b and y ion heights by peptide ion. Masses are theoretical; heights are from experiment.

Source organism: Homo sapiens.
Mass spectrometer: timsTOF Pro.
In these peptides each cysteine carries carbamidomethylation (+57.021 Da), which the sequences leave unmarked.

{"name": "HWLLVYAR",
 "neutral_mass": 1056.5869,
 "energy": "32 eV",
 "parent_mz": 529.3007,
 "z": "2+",
 "ms2": [[324.146, 0.43, "b2"], [409.219, 0.37, "y3"], [437.230, 0.36, "b3"], [508.288, 0.31, "y4"], [550.314, 0.46, "b4"], [621.372, 1.00, "y5"], [649.382, 0.16, "b5"], [734.456, 0.86, "y6"], [812.445, 0.20, "b6"], [920.535, 0.69, "y7"]]}

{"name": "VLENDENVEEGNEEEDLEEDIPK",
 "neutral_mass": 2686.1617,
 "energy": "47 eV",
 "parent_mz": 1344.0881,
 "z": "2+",
 "ms2": [[601.319, 0.80, "y5"], [700.315, 0.63, "b6"], [730.362, 1.00, "y6"], [913.426, 0.63, "b8"], [1042.469, 0.46, "b9"], [1342.576, 0.11, "b12"], [1345.601, 0.22, "y11"]]}

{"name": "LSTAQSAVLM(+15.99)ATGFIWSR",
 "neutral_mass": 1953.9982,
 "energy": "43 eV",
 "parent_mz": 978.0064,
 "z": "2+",
 "ms2": [[201.123, 0.25, "b2"], [373.208, 0.96, "b4"], [448.230, 0.73, "y3"], [561.314, 0.96, "y4"], [588.299, 0.98, "b6"], [659.336, 1.00, "b7"], [708.383, 0.18, "y5"], [758.404, 1.00, "b8"], [765.404, 0.58, "y6"], [866.452, 0.47, "y7"], [937.489, 0.67, "y8"], [1018.524, 0.18, "b10"], [1084.524, 0.51, "y9"], [1197.609, 0.45, "y10"], [1296.677, 1.00, "y11"], [1367.714, 0.25, "y12"], [1507.782, 0.73, "b15"]]}

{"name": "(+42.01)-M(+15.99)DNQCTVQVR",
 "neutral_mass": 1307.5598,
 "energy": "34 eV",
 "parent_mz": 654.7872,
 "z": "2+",
 "ms2": [[190.053, 0.16, "b1"], [274.187, 0.42, "y2"], [305.080, 0.16, "b2"], [402.246, 0.93, "y3"], [419.123, 0.48, "b3"], [501.314, 0.66, "y4"], [547.182, 0.59, "b4"], [602.362, 1.00, "y5"], [707.212, 0.16, "b5"], [762.393, 0.85, "y6"], [808.260, 0.36, "b6"], [890.451, 0.40, "y7"], [1004.494, 0.33, "y8"], [1119.521, 0.28, "y9"]]}

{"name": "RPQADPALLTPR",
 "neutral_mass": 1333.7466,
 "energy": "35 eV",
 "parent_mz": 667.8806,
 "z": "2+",
 "ms2": [[272.172, 0.33, "y2"], [373.219, 0.42, "y3"], [568.284, 1.00, "b5"], [599.388, 0.15, "y5"], [665.337, 0.33, "b6"], [736.374, 0.48, "b7"], [767.477, 0.64, "y7"], [849.458, 0.19, "b8"], [1178.653, 0.30, "y11"]]}

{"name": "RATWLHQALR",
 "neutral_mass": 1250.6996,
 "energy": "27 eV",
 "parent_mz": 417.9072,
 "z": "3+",
 "ms2": [[228.146, 0.36, "b2"], [288.203, 0.35, "y2"], [312.682, 0.48, "y5++"], [329.193, 0.41, "b3"], [359.240, 0.45, "y3"], [369.224, 0.25, "y6++"], [383.211, 0.16, "b6++"], [447.241, 0.26, "b7++"], [462.264, 0.30, "y7++"], [487.299, 1.00, "y4"], [515.273, 0.77, "b4"], [624.358, 0.39, "y5"], [628.357, 0.60, "b5"], [737.442, 0.09, "y6"], [765.415, 0.25, "b6"], [1024.569, 0.22, "y8"], [1095.606, 0.11, "y9"]]}

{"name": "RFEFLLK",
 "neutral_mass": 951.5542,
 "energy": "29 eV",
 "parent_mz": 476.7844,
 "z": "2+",
 "ms2": [[260.197, 0.15, "y2"], [304.177, 0.22, "b2"], [373.281, 0.12, "y3"], [433.219, 0.42, "b3"], [520.349, 0.10, "y4"], [580.288, 1.00, "b4"], [649.392, 0.12, "y5"], [693.372, 0.68, "b5"], [796.460, 0.06, "y6"], [806.456, 0.23, "b6"]]}

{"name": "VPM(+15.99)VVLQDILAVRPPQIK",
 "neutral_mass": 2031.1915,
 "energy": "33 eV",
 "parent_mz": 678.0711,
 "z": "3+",
 "ms2": [[243.158, 0.46, "y4++"], [260.197, 0.33, "y2"], [344.164, 0.66, "b3"], [443.232, 1.00, "b4"], [485.308, 0.30, "y4"], [511.329, 0.54, "y9++"], [542.301, 0.49, "b5"], [567.872, 0.21, "y10++"], [582.361, 0.69, "y5"], [625.385, 0.16, "y11++"], [655.385, 0.34, "b6"], [689.414, 0.28, "y12++"], [725.926, 0.30, "b13++"], [738.462, 0.50, "y6"], [745.956, 0.50, "y13++"], [774.453, 0.07, "b14++"], [783.443, 0.08, "b7"], [795.490, 0.93, "y14++"], [837.531, 0.20, "y7"], [845.025, 0.65, "y15++"], [898.470, 0.22, "b8"], [908.568, 0.41, "y8"], [918.542, 0.64, "y16++"], [967.069, 0.50, "y17++"], [1011.554, 0.19, "b9"], [1021.652, 0.34, "y9"], [1134.736, 0.08, "y10"], [1249.763, 0.08, "y11"], [1377.821, 0.11, "y12"]]}

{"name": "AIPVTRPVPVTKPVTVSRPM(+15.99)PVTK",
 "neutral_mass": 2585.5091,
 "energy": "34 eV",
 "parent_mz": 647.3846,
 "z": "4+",
 "ms2": [[248.160, 0.14, "y2"], [282.181, 0.16, "b3"], [296.162, 0.38, "y5++"], [368.229, 0.67, "b7++"], [444.282, 0.61, "y4"], [515.789, 0.35, "y9++"], [566.313, 0.47, "y10++"], [591.317, 0.22, "y5"], [615.847, 0.45, "y11++"], [638.398, 0.35, "b6"], [664.374, 1.00, "y12++"], [688.370, 0.26, "y6"], [728.421, 0.41, "y13++"], [778.945, 0.28, "y14++"], [828.479, 0.30, "y15++"], [834.520, 0.31, "b8"], [877.006, 0.32, "y16++"], [926.540, 0.26, "y17++"], [931.503, 0.28, "y8"], [1030.571, 0.30, "y9"], [1030.641, 0.16, "b10"], [1131.619, 0.13, "y10"], [1230.688, 0.06, "y11"], [1327.740, 0.28, "y12"]]}

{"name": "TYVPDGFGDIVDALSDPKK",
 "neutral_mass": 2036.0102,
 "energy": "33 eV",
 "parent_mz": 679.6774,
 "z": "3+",
 "ms2": [[265.118, 0.98, "b2"], [275.208, 0.23, "y2"], [364.187, 0.40, "b3"], [372.261, 1.00, "y3"], [437.237, 0.60, "y8++"], [461.239, 0.18, "b4"], [486.772, 0.22, "y9++"], [487.287, 0.26, "y4"], [574.320, 0.79, "y5"], [629.338, 0.26, "y12++"], [687.404, 0.17, "y6"], [731.383, 0.31, "y14++"], [758.441, 0.47, "y7"], [780.356, 0.29, "b7"], [788.896, 0.29, "y15++"], [837.423, 0.98, "y16++"], [873.468, 0.56, "y8"], [886.957, 0.73, "y17++"], [952.405, 0.11, "b9"], [972.536, 0.40, "y9"], [1065.489, 0.19, "b10"], [1085.620, 0.32, "y10"], [1200.647, 0.21, "y11"], [1257.668, 0.29, "y12"]]}

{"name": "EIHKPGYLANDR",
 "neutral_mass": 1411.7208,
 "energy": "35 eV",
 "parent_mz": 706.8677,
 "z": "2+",
 "ms2": [[380.193, 0.43, "b3"], [404.189, 0.04, "y3"], [475.226, 0.09, "y4"], [508.288, 0.37, "b4"], [588.310, 0.13, "y5"], [605.341, 0.07, "b5"], [662.362, 0.01, "b6"], [751.373, 0.01, "y6"], [808.395, 0.18, "y7"], [825.425, 0.02, "b7"], [905.448, 1.00, "y8"], [1033.542, 0.19, "y9"], [1170.601, 0.03, "y10"], [1238.616, 0.05, "b11"]]}

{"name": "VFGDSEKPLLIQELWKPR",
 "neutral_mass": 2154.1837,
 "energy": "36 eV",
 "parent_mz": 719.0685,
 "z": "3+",
 "ms2": [[247.144, 0.20, "b2"], [272.172, 0.44, "y2"], [304.166, 1.00, "b3"], [400.267, 0.36, "y3"], [414.740, 0.55, "y6++"], [419.193, 0.31, "b4"], [478.769, 0.60, "y7++"], [487.253, 0.49, "b9++"], [506.225, 0.66, "b5"], [535.311, 0.34, "y8++"], [543.795, 0.37, "b10++"], [586.346, 0.99, "y4"], [591.853, 0.37, "y9++"], [600.337, 0.20, "b11++"], [635.267, 0.44, "b6"], [664.366, 0.07, "b12++"], [696.922, 0.47, "y11++"], [699.430, 0.98, "y5"], [728.888, 0.44, "b13++"], [760.969, 0.36, "y12++"], [763.362, 0.36, "b7"], [828.473, 0.61, "y6"], [860.415, 0.16, "b8"], [869.007, 0.64, "y14++"], [926.520, 0.65, "y15++"], [942.517, 0.14, "b16++"], [955.031, 0.84, "y16++"], [956.531, 0.90, "y7"], [973.499, 0.09, "b9"], [1028.565, 0.49, "y17++"], [1069.615, 0.59, "y8"], [1086.583, 0.23, "b10"], [1182.699, 0.54, "y9"], [1199.667, 0.57, "b11"], [1295.783, 0.16, "y10"], [1392.836, 0.26, "y11"]]}

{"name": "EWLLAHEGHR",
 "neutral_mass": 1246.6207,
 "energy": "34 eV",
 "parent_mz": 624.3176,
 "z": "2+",
 "ms2": [[312.178, 0.21, "y2"], [316.129, 0.38, "b2"], [369.199, 0.26, "y3"], [429.213, 0.27, "b3"], [498.242, 0.57, "y4"], [542.297, 0.17, "b4"], [613.334, 0.13, "b5"], [635.301, 0.86, "y5"], [706.338, 1.00, "y6"], [750.393, 0.13, "b6"], [819.422, 0.88, "y7"], [879.436, 0.04, "b7"], [932.506, 0.17, "y8"], [936.457, 0.11, "b8"], [1073.516, 0.09, "b9"]]}

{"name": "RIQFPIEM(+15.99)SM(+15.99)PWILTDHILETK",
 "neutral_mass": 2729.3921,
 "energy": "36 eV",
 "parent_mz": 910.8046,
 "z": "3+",
 "ms2": [[248.160, 1.00, "y2"], [377.203, 0.16, "y3"], [398.251, 0.43, "b3"], [442.753, 0.20, "b7++"], [490.287, 0.48, "y4"], [516.271, 0.68, "b8++"], [535.298, 0.38, "y9++"], [545.319, 0.48, "b4"], [559.787, 0.75, "b9++"], [591.840, 0.62, "y10++"], [603.371, 0.33, "y5"], [633.305, 0.77, "b10++"], [642.372, 0.34, "b5"], [681.831, 0.67, "b11++"], [733.406, 0.97, "y12++"], [740.430, 0.44, "y6"], [755.456, 0.09, "b6"], [774.871, 0.52, "b12++"], [806.924, 0.78, "y13++"], [831.413, 0.68, "b13++"], [850.440, 0.62, "y14++"], [855.457, 0.31, "y7"], [884.499, 0.58, "b7"], [956.505, 0.25, "y8"], [988.479, 0.47, "y16++"], [1031.534, 0.27, "b8"], [1045.021, 0.74, "y17++"], [1069.589, 0.20, "y9"], [1093.547, 0.32, "y18++"], [1118.566, 0.37, "b9"], [1121.063, 0.11, "b18++"], [1182.673, 0.43, "y10"], [1242.127, 0.45, "b20++"], [1265.602, 0.37, "b10"], [1292.651, 0.41, "b21++"], [1465.805, 0.10, "y12"]]}